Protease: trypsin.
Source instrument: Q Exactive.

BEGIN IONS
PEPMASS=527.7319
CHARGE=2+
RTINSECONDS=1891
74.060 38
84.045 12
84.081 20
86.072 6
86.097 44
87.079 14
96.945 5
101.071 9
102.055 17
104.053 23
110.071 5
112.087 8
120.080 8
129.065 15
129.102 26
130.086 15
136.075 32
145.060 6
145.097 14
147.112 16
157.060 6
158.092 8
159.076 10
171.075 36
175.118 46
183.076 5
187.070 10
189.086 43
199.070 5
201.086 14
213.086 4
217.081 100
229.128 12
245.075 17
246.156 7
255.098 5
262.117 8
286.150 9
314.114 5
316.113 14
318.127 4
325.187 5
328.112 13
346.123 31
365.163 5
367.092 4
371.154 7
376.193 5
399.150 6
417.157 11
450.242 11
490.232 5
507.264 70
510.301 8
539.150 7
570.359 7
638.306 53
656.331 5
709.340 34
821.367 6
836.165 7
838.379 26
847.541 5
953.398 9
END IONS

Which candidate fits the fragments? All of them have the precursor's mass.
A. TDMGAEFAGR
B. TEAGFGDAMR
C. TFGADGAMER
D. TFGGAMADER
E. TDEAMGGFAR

TDEAMGGFAR, option E.

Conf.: confident
Identified fragments: y1 (175.118), y2 (246.156), y4 (450.242), y5 (507.264), y6 (638.306), y7 (709.340), y8 (838.379), y9 (953.398), b2 (217.081), b3 (346.123), b4 (417.157), y1-NH3 (158.092), y2-NH3 (229.128), y3-NH3 (376.193), y5-NH3 (490.232), y8-NH3 (821.367), b2-H2O (199.070), b3-H2O (328.112), b4-H2O (399.150), a1 (74.060), a2 (189.086), a3 (318.127), internal EA-H2O (183.076), internal EA (201.086), internal DE (245.075), internal GGF (262.117), internal DEA (316.113), imm. E-H2O (84.045), imm. E (102.055), imm. M (104.053), imm. R-NH3 (112.087), imm. F (120.080)